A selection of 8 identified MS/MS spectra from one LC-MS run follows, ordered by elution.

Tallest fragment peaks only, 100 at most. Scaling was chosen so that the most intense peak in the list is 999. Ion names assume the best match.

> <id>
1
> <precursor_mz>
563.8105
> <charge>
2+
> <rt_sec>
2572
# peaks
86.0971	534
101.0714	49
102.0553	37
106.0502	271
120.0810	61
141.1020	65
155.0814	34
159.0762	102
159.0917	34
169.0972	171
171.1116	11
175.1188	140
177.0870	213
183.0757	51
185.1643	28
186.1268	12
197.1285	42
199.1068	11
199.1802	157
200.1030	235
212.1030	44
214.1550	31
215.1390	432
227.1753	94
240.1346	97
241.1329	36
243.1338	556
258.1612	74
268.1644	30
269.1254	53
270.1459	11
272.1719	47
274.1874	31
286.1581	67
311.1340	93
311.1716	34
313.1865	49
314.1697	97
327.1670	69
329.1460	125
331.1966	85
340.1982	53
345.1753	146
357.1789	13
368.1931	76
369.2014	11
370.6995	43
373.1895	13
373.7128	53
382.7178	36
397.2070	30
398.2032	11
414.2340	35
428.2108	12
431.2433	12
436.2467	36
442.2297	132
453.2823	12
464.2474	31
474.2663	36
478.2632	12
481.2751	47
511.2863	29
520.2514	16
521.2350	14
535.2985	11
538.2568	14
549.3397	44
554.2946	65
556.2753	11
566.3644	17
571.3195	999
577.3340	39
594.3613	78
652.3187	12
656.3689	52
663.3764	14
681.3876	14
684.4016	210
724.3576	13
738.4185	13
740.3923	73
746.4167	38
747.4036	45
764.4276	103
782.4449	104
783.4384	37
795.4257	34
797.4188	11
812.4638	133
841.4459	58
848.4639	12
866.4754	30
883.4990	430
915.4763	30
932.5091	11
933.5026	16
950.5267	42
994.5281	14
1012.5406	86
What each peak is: y1 at 106.0502 | y2 at 177.0870 | y4 at 345.1753 | b2 at 227.1753 | b6 at 594.3613 | b7 at 681.3876 | b8 at 782.4449 | b10 at 950.5267 | y2-H2O at 159.0762 | y4-H2O at 327.1670 | y5-H2O at 428.2108 | b5-NH3 at 478.2632 | b6-NH3 at 577.3340 | b7-H2O at 663.3764 | b8-H2O at 764.4276 | b10-H2O at 932.5091 | b10-NH3 at 933.5026 | a2 at 199.1802 | a6 at 566.3644 | PAA internal at 240.1346 | LGP internal at 268.1644 | GPN internal at 269.1254 | TPA internal at 270.1459 | PNV internal at 311.1716 | STPA internal at 357.1789 | GPNV internal at 368.1931 | PNVS internal at 398.2032 | imm. L/I at 86.0971
Peptide matches: {"LLGPNVSTPAAS": "99%"}
Apparently also in the isolation window: IEAQIPGLER (2+), giving y1 at 175.1188 | b2 at 243.1338 | b3 at 314.1697 | b4 at 442.2297 | y4 at 474.2663 | y5 at 571.3195 | y6 at 684.4016 | y7 at 812.4638 | y8 at 883.4990 | y9 at 1012.5406

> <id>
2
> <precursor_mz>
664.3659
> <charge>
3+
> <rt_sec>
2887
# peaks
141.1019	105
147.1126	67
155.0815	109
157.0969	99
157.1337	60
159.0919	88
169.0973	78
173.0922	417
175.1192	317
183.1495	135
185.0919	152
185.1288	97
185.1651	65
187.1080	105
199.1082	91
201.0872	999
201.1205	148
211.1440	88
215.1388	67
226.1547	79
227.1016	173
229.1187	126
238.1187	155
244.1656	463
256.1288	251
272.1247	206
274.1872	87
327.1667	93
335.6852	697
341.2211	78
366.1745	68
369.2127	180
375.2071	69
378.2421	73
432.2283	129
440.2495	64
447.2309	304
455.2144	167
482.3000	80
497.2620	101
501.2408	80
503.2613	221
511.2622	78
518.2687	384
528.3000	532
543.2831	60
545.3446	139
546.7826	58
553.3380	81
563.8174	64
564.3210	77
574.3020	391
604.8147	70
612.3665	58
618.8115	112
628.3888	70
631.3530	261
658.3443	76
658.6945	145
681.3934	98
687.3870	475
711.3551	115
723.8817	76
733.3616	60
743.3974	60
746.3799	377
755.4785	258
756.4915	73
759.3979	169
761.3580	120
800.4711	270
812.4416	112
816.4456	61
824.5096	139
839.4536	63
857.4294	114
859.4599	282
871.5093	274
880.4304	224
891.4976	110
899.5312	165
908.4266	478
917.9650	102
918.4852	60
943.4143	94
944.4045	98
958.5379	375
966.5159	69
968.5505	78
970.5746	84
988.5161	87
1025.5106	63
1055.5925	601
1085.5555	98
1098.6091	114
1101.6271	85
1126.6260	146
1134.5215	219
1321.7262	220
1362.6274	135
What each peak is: y1 at 175.1192 | y2 at 274.1872 | y5 at 545.3446 | y7 at 755.4785 | y7²⁺ at 378.2421 | y9 at 899.5312 | y10 at 970.5746 | y13 at 1321.7262 | b5²⁺ at 335.6852 | b8²⁺ at 511.2622 | b9²⁺ at 546.7826 | b11²⁺ at 618.8115 | b13²⁺ at 723.8817 | b14²⁺ at 759.3979 | b16²⁺ at 859.4599 | y8-H2O at 824.5096 | b7-NH3 at 857.4294 | p-NH3³⁺ at 658.6945
Peptide matches: {"RLREDFGFAGSPIAISVR": "90%"}

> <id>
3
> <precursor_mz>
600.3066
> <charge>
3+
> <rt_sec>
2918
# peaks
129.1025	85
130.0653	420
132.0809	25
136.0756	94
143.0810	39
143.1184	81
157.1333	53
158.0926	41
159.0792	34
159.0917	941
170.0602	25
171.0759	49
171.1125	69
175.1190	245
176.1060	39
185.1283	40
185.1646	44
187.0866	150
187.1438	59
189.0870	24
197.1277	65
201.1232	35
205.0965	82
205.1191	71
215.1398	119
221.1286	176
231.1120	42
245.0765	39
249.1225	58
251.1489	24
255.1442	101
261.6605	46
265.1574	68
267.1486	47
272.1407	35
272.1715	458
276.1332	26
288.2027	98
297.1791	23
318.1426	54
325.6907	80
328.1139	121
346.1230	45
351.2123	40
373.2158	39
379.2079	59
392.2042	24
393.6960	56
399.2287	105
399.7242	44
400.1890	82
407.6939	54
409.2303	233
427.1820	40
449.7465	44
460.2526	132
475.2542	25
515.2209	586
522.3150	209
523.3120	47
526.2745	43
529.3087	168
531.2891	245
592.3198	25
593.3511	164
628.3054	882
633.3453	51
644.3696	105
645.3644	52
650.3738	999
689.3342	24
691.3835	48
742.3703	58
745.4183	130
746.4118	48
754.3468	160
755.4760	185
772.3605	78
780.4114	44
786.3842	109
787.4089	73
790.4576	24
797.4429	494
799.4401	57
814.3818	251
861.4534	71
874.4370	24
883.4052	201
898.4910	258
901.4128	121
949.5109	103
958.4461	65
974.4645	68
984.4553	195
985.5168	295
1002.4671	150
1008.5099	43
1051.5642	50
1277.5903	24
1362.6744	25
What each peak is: y1 at 175.1190 | y2 at 272.1715 | y3 at 409.2303 | y3²⁺ at 205.1191 | y4 at 522.3150 | y4²⁺ at 261.6605 | y5 at 593.3511 | y5²⁺ at 297.1791 | y6 at 650.3738 | y6²⁺ at 325.6907 | y7 at 797.4429 | y7²⁺ at 399.2287 | y8 at 898.4910 | y8²⁺ at 449.7465 | y9 at 985.5168 | b3 at 400.1890 | b4 at 515.2209 | b5 at 628.3054 | b6 at 814.3818 | b6²⁺ at 407.6939 | b7 at 901.4128 | b8 at 1002.4671 | b11 at 1277.5903 | y1-NH3 at 158.0926 | y2-NH3 at 255.1442 | y3-NH3 at 392.2042 | y6-NH3 at 633.3453 | y7-NH3 at 780.4114 | b7-H2O at 883.4052 | b8-H2O at 984.4553 | a6 at 786.3842 | a8 at 974.4645 | AL-CO internal at 157.1333 | ST-H2O internal at 171.0759 | AL internal at 185.1283 | ST internal at 189.0870 | FG internal at 205.0965 | LH internal at 251.1489 | FGA internal at 276.1332 | GALH internal at 379.2079 | imm. W at 159.0917
Peptide matches: {"RQDDLWSTFGALHPR": "99%"}
Apparently also in the isolation window: FTSNGAAVASFTIASTPR (3+), giving b2 at 249.1225 | y4 at 460.2526 | y5 at 531.2891 | y6 at 644.3696 | y7 at 745.4183

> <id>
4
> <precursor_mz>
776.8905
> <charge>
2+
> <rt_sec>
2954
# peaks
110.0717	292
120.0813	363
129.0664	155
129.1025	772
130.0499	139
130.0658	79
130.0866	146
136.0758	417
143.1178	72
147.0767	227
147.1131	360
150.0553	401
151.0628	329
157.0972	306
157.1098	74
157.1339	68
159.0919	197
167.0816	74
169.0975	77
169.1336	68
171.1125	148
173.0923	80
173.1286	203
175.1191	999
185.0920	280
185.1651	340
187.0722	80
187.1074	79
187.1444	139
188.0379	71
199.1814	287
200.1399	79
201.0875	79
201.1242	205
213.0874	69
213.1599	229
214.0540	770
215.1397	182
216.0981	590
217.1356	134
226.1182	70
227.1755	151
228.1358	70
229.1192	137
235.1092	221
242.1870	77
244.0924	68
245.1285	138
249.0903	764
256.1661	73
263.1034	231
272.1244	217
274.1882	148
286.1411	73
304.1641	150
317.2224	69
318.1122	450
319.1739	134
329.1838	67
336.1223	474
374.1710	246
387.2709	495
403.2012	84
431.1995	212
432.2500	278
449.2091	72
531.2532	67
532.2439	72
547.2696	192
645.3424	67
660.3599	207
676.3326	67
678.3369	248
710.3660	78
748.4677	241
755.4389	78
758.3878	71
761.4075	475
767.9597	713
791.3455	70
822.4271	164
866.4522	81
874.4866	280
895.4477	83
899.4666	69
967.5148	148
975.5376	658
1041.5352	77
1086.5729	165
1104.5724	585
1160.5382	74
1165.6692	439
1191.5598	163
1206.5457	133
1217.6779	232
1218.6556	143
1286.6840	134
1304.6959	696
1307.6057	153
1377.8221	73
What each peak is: y1 at 147.1131 | y3 at 317.2224 | y4 at 432.2500 | y5 at 547.2696 | y6 at 660.3599 | y7 at 761.4075 | y8 at 874.4866 | y9 at 975.5376 | y10 at 1104.5724 | y11 at 1217.6779 | y12 at 1304.6959 | b2 at 249.0903 | b3 at 336.1223 | b4 at 449.2091 | b12 at 1307.6057 | y1-H2O at 129.1025 | y1-NH3 at 130.0866 | y10-H2O at 1086.5729 | y12-H2O at 1286.6840 | b2-CH4SO at 185.0920 | b3-CH4SO at 272.1244 | b3-H2O at 318.1122 | b4-H2O at 431.1995 | DAV internal at 286.1411
Peptide matches: {"TM(ox)SLETLTLDDAVK": "99%"}

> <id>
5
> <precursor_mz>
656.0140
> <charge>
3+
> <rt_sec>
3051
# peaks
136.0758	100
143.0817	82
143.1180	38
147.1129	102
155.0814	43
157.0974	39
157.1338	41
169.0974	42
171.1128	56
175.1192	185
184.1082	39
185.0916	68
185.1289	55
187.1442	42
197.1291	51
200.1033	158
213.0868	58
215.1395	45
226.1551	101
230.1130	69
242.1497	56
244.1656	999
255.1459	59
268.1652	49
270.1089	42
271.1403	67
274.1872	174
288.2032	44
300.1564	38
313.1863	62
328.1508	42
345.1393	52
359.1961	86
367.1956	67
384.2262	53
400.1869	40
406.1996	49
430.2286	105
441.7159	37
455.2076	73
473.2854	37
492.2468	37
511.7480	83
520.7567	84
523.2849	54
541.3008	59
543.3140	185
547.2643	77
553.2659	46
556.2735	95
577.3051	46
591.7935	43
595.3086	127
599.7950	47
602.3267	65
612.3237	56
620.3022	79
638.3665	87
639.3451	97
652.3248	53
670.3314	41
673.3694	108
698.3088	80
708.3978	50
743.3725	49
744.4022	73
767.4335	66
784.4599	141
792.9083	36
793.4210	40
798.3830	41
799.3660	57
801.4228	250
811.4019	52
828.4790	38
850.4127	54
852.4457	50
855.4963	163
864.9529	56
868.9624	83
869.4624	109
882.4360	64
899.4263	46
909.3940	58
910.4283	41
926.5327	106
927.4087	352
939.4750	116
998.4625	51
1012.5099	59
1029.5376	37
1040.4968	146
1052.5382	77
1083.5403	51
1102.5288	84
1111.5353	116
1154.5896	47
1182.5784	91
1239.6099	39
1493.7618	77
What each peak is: y1 at 147.1129 | y2 at 244.1656 | y3 at 359.1961 | y4 at 430.2286 | y5 at 543.3140 | y7 at 784.4599 | y8 at 855.4963 | y9 at 926.5327 | y16²⁺ at 868.9624 | b3 at 230.1130 | b8 at 798.3830 | b9 at 927.4087 | b10 at 1040.4968 | b10²⁺ at 520.7567 | b11 at 1111.5353 | b11²⁺ at 556.2735 | b12 at 1182.5784 | b12²⁺ at 591.7935 | y2-H2O at 226.1551 | y7-NH3 at 767.4335 | y7-NH3²⁺ at 384.2262 | b9-H2O at 909.3940 | b9-H2O²⁺ at 455.2076 | b10-H2O²⁺ at 511.7480 | b11-H2O²⁺ at 547.2643 | a9 at 899.4263 | a10 at 1012.5099 | a11 at 1083.5403 | AA internal at 143.0817 | LA-CO internal at 157.1338 | DP-CO internal at 185.0916 | LA internal at 185.1289 | AQ internal at 200.1033 | DP internal at 213.0868 | QL internal at 242.1497 | AAQ internal at 271.1403 | LAD internal at 300.1564 | AQL internal at 313.1863 | PERDAE internal at 698.3088 | y16²⁺ 13C at 869.4624
Peptide matches: {"GATPERDAELAAQLLADPK": "99%"}
Apparently also in the isolation window: PTEPAVITGADLGAAEQAVR (3+), giving y1 at 175.1192 | y2 at 274.1872 | b3 at 328.1508 | y4 at 473.2854 | b6 at 595.3086 | y5 at 602.3267 | b7 at 708.3978 | y7 at 744.4022 | y8 at 801.4228 | y10 at 1029.5376

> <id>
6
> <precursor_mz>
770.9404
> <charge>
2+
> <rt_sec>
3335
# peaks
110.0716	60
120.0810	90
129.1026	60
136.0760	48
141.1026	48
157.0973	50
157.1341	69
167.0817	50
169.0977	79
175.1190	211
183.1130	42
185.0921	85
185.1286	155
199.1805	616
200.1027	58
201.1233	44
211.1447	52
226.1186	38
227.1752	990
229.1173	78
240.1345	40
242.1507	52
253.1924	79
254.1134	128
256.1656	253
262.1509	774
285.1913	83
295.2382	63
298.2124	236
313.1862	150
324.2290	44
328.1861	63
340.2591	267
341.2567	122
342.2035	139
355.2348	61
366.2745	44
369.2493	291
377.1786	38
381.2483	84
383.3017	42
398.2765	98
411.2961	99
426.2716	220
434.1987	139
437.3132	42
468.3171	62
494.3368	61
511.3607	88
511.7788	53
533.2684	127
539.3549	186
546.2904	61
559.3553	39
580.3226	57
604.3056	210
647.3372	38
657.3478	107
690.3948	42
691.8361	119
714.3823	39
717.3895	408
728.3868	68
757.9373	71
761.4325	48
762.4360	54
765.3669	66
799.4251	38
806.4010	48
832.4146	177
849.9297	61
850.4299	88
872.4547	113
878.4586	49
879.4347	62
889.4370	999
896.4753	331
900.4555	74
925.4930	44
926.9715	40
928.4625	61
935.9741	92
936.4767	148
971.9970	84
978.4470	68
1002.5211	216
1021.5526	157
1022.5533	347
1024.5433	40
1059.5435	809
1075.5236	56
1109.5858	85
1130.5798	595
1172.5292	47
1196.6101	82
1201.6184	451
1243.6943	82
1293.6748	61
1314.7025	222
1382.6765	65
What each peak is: y1 at 175.1190 | y2 at 262.1509 | y3 at 377.1786 | y4 at 434.1987 | y5 at 533.2684 | y6 at 604.3056 | y7 at 717.3895 | y8 at 832.4146 | y9 at 889.4370 | y10 at 1002.5211 | y11 at 1059.5435 | y12 at 1130.5798 | y13 at 1201.6184 | y14 at 1314.7025 | b2 at 227.1752 | b3 at 340.2591 | b4 at 411.2961 | b6 at 539.3549 | a2 at 199.1805 | a4 at 383.3017 | a6 at 511.3607 | VG-CO internal at 129.1026 | VG internal at 157.0973 | LA-CO internal at 157.1341 | LA internal at 185.1286 | AAG internal at 200.1027 | DI-CO internal at 201.1233 | DI internal at 229.1173 | AGI internal at 242.1507 | LAA internal at 256.1656 | LLA internal at 298.2124 | LAAG internal at 313.1862 | LLAA internal at 369.2493
Peptide matches: {"ILLAAGIGDIAVGDSR": "99%"}
Apparently also in the isolation window: MDPSSPYAMASLLR (2+), giving y5 at 559.3553 | y6 at 690.3948 | y7 at 761.4325 | y9 at 1021.5526

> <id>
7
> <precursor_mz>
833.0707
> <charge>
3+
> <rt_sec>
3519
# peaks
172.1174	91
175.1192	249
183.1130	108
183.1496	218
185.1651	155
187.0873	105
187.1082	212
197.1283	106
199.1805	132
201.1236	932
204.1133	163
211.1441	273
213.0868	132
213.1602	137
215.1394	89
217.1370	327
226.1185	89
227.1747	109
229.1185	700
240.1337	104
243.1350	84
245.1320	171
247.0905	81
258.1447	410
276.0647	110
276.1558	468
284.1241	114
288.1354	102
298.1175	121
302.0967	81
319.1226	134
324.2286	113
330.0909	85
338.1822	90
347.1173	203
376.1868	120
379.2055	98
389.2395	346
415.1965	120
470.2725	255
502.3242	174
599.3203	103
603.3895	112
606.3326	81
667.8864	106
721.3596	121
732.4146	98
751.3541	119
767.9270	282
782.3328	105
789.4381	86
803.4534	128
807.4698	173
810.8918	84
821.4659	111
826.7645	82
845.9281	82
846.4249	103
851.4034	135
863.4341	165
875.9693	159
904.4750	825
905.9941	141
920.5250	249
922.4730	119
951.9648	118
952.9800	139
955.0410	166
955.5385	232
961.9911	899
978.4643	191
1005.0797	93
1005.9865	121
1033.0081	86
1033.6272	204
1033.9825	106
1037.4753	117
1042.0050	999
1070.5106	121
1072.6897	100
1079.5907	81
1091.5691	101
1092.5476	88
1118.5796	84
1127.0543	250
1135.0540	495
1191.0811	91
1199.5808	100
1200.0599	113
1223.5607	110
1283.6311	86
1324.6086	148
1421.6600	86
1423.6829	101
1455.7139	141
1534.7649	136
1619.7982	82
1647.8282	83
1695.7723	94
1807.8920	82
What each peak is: y2 at 276.1558 | y3 at 389.2395 | y4 at 502.3242 | y11²⁺ at 667.8864 | y12²⁺ at 732.4146 | y13²⁺ at 767.9270 | y15²⁺ at 875.9693 | y16²⁺ at 904.4750 | y17²⁺ at 961.9911 | y18²⁺ at 1042.0050 | y19²⁺ at 1135.0540 | y20²⁺ at 1199.5808 | b2 at 229.1185 | b3 at 415.1965 | y2-H2O at 258.1447 | y17-H2O²⁺ at 952.9800 | y18-H2O²⁺ at 1033.0081 | a2 at 201.1236 | LT-H2O internal at 197.1283 | LL-CO internal at 199.1805 | LT internal at 215.1394 | LL internal at 227.1747 | IE internal at 243.1350 | C(cam)D internal at 276.0647 | WC(cam)-CO internal at 319.1226 | WC(cam) internal at 347.1173
Peptide matches: {"VEWC(cam)DGSEAEFDRLTSLLIEK": "99%"}

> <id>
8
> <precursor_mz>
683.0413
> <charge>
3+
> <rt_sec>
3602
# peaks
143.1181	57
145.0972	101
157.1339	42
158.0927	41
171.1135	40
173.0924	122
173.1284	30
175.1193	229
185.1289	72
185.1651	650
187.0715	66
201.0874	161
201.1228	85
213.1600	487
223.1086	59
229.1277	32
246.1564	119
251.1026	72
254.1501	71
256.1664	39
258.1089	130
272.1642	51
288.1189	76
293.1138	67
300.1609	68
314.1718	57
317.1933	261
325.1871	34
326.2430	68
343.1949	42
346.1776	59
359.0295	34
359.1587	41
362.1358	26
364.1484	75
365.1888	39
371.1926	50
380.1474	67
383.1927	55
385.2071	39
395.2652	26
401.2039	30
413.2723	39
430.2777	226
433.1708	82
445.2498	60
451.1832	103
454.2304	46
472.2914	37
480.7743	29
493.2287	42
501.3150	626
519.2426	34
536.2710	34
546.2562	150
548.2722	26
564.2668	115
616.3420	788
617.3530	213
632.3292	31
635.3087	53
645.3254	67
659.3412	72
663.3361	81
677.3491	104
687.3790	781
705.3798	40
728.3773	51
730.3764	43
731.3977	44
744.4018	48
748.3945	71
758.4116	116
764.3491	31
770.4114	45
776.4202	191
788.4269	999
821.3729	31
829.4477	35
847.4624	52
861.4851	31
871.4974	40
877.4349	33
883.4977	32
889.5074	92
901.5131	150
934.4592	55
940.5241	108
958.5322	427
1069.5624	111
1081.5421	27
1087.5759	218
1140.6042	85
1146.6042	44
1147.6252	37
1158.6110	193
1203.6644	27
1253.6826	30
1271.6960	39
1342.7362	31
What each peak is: y1 at 175.1193 | y2 at 246.1564 | y3 at 317.1933 | y4 at 430.2777 | y5 at 501.3150 | y6 at 616.3420 | y7 at 687.3790 | y8 at 788.4269 | y9 at 901.5131 | y10 at 958.5322 | y11 at 1087.5759 | y12 at 1158.6110 | y13 at 1271.6960 | y14 at 1342.7362 | b2 at 213.1600 | b3 at 326.2430 | b4 at 413.2723 | b6 at 705.3798 | b7 at 776.4202 | b8 at 889.5074 | b11 at 1146.6042 | y1-NH3 at 158.0927 | y2-NH3 at 229.1277 | y8-H2O at 770.4114 | y9-H2O at 883.4977 | y10-H2O at 940.5241 | y11-H2O at 1069.5624 | y12-H2O at 1140.6042 | y13-H2O at 1253.6826 | b4-H2O at 395.2652 | b7-H2O at 758.4116 | b8-H2O at 871.4974 | a2 at 185.1651 | GL-CO internal at 143.1181 | TA-CO internal at 145.0972 | AL-CO internal at 157.1339 | GL internal at 171.1135 | TA internal at 173.0924 | LS-CO internal at 173.1284 | AL internal at 185.1289 | EG internal at 187.0715 | EA internal at 201.0874 | LS internal at 201.1228 | SY-CO internal at 223.1086 | SY internal at 251.1026 | ALA internal at 256.1664 | AEG internal at 258.1089 | TAD internal at 288.1189 | YE internal at 293.1138 | EAL internal at 314.1718 | TADA internal at 359.1587 | SYE-H2O internal at 362.1358 | YEA internal at 364.1484 | LAEG internal at 371.1926 | SYE internal at 380.1474 | EALA internal at 385.2071 | EGLT internal at 401.2039 | SYEA internal at 451.1832 | LSYE internal at 493.2287
Peptide matches: {"LVLSYEALAEGLTADAIAAR": "99%"}

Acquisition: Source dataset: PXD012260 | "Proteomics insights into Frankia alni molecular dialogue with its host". Sample: Frankia alni ACN14a. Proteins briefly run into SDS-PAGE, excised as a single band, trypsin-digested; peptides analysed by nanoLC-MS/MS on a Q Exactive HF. The sample: strain: ACN14a. Proteolysis: trypsin.